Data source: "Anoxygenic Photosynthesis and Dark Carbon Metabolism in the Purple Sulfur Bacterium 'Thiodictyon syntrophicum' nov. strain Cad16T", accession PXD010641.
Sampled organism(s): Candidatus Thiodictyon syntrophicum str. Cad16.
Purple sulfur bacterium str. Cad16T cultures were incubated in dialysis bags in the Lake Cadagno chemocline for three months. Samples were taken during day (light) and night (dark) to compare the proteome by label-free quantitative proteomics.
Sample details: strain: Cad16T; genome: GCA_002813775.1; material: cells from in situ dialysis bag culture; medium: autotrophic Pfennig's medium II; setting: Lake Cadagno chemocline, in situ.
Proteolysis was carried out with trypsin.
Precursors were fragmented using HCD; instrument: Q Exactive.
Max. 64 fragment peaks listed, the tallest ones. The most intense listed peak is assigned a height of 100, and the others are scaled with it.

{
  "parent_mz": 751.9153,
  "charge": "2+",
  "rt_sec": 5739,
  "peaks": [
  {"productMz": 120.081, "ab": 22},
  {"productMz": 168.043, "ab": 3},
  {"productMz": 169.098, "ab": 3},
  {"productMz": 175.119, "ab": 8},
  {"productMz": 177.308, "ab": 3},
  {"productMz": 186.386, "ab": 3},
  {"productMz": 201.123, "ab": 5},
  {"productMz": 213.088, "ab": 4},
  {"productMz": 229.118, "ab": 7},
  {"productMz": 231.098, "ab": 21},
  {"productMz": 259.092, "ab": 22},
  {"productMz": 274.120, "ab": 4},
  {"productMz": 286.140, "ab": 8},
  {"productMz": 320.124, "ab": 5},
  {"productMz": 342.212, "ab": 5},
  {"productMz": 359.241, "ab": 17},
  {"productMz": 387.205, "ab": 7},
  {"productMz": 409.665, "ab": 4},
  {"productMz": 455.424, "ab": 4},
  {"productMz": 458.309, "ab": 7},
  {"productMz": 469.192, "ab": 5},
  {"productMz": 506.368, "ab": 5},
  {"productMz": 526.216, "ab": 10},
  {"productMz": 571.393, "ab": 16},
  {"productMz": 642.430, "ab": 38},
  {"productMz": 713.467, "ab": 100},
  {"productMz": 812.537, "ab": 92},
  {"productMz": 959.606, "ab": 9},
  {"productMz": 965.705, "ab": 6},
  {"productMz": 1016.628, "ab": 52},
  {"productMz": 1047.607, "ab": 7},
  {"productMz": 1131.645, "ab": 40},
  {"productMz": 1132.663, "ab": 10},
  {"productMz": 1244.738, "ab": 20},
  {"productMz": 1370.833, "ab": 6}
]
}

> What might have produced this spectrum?
EELDGFVAALVAIR - 99%

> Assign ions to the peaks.
- 175.12: y1 +R
- 359.24: y3 +AI
- 458.31: y4 +V
- 571.39: y5 +L
- 642.43: y6 +A
- 713.47: y7 +A
- 812.54: y8 +V
- 959.61: y9 +F
- 1016.63: y10 +G
- 1131.65: y11 +D
- 1244.74: y12 +L
- 259.09: b2 +EE
- 342.21: y3-NH3
- 469.19: b4-H2O
- 526.22: b5-H2O
- 231.10: a2
- 201.12: internal LD-CO
- 229.12: internal LD
- 286.14: internal LDG
- 320.12: internal DGF
- 120.08: Imm-F